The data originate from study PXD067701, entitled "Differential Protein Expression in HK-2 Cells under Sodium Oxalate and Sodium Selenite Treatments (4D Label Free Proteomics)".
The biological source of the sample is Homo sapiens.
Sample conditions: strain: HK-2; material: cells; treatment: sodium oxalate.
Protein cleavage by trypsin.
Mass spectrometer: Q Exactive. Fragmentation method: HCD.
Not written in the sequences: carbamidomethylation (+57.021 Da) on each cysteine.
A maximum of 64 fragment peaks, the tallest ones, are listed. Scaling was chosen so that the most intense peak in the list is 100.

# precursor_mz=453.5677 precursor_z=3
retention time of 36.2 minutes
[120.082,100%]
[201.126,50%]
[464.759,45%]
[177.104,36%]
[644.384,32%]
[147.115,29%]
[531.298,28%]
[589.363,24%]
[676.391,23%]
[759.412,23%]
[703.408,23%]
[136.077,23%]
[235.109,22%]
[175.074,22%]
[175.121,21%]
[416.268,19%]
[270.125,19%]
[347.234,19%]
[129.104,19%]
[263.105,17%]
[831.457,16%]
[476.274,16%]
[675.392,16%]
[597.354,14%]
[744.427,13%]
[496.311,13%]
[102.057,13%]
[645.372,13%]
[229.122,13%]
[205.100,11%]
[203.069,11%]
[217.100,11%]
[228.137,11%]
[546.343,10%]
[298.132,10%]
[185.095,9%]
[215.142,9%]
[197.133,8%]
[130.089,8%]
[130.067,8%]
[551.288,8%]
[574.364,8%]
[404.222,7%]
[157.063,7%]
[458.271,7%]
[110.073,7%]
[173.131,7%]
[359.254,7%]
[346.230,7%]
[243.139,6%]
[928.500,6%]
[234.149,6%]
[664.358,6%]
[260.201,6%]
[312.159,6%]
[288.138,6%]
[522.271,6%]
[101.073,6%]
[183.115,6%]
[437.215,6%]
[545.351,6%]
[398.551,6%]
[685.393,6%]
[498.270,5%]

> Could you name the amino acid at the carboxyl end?
Arginine [R].

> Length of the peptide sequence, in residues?
It contains 12 residues.

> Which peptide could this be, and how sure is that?
DSLDPSFTHALR
Chance of being right: 99%
Other candidates: none close

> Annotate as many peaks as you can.
immonium F: 120.082
y8²⁺: 464.759
a2: 175.074
y1: 175.121
y7: 831.457
y5: 597.354
y6: 744.427
y4: 496.311
b2: 203.069
immonium H: 110.073
y8: 928.500
y9²⁺: 522.271

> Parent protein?
KH domain-containing, RNA-binding, signal transduction-associated protein 3 (KHDRBS3, O75525), residues 14 to 25.